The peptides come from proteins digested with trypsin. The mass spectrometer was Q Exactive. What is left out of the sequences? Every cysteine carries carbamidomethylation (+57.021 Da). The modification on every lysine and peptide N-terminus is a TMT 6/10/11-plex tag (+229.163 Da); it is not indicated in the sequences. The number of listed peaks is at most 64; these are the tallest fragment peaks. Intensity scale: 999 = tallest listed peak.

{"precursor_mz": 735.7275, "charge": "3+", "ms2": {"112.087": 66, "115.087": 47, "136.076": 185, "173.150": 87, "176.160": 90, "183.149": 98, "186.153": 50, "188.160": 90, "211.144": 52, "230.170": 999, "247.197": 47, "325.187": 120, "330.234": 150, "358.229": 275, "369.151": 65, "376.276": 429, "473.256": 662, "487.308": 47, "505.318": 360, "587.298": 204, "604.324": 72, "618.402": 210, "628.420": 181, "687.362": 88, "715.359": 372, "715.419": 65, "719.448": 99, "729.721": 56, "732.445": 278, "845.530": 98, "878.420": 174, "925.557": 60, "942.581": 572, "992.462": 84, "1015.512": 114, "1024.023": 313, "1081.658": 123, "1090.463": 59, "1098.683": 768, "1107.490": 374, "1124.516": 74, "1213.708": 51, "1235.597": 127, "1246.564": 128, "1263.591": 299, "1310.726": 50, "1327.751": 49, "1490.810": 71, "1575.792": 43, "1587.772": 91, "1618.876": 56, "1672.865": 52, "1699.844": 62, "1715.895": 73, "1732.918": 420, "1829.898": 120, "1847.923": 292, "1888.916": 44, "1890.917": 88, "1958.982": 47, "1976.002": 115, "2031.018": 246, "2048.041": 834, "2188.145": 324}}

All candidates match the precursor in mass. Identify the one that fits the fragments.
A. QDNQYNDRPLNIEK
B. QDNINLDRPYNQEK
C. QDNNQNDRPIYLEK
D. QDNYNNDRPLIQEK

QDNQYNDRPLNIEK, option A. Matched ions (b and y): 22 for A, 9 for B, 11 for C and 9 for D.

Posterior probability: 99%
Matched peaks: [(112.087, "immonium R-NH3"), (136.076, "immonium Y"), (183.149, "PL-CO internal"), (211.144, "PL internal"), (230.170, "intact tag"), (325.187, "PLN internal"), (330.234, "a(1)"), (358.229, "b(1)"), (376.276, "y(1)"), (473.256, "b(2)"), (487.308, "y(2)-H2O"), (505.318, "y(2)"), (587.298, "b(3)"), (618.402, "y(3)"), (687.362, "a(4)"), (715.359, "b(4)"), (715.419, "y(4)-NH3"), (729.721, "prec-H2O+++"), (732.445, "y(4)"), (845.530, "y(5)"), (878.420, "b(5)"), (925.557, "y(6)-NH3"), (942.581, "y(6)"), (992.462, "b(6)"), (1081.658, "y(7)-NH3"), (1090.463, "b(7)-NH3"), (1098.683, "y(7)"), (1107.490, "b(7)"), (1213.708, "y(8)"), (1235.597, "a(8)"), (1246.564, "b(8)-NH3"), (1263.591, "b(8)"), (1310.726, "y(9)-NH3"), (1327.751, "y(9)"), (1490.810, "y(10)"), (1587.772, "b(11)"), (1618.876, "y(11)"), (1715.895, "y(12)-NH3"), (1732.918, "y(12)"), (1829.898, "b(13)")]